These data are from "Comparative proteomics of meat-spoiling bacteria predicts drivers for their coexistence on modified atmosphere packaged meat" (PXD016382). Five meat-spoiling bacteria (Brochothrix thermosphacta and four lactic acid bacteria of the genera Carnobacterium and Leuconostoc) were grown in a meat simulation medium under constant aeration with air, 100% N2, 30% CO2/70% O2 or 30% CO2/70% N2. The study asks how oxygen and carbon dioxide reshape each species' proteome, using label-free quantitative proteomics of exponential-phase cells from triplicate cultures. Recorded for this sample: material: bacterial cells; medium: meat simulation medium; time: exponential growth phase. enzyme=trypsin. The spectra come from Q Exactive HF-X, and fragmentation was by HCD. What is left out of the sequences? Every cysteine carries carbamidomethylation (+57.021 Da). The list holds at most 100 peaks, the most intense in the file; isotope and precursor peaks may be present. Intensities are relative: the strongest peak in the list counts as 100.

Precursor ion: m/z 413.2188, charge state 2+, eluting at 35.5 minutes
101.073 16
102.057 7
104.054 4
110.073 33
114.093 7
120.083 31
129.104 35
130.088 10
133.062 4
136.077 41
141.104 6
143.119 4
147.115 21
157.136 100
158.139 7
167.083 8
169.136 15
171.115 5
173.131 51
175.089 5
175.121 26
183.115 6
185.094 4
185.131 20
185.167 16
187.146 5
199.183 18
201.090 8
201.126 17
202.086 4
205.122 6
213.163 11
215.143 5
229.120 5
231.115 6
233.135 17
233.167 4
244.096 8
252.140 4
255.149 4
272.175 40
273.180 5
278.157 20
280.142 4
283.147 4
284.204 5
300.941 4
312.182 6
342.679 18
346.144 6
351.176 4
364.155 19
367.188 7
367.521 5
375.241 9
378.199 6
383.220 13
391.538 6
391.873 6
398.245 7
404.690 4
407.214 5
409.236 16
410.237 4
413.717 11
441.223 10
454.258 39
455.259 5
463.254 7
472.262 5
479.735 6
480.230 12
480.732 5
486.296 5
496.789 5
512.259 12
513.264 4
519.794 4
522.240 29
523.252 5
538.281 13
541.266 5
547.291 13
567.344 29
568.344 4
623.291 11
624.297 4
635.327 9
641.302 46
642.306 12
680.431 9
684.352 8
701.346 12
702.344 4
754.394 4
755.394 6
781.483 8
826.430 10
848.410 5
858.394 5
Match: AIEAYMK
Confidence: 99%
PTMs: none; Molecular formula: C37H60N8O11S; Calculated monoisotopic mass: 824.4102 Da; Precursor mass error: +15.5 ppm; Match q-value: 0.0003; Precursor neutral mass: 824.423 Da; Order taken from the database: none
Annotated peaks:
m/z 157.136: a2
m/z 641.302: y5
m/z 136.077: Imm-Y
m/z 129.104: y1-H2O
m/z 147.115: y1
m/z 278.157: y2
m/z 185.131: b2
m/z 364.155: int(EAY)
m/z 512.259: y4
m/z 642.306: y5 M+1
m/z 623.291: y5-H2O
m/z 441.223: y3
m/z 130.088: y1-NH3
m/z 102.057: Imm-E
m/z 158.139: a2 M+1
m/z 346.144: int(EAY-H2O)
m/z 624.297: y5-H2O M+1
m/z 104.054: Imm-M
m/z 513.264: y4 M+1
m/z 754.394: y6
Probable co-eluting peptide: M(ox)IQFYEHPR, charge 3, m/z 412.87; its peaks: y1 175.121, y2 272.175, y3 409.236, y4 538.281, y5 701.346, y6 848.410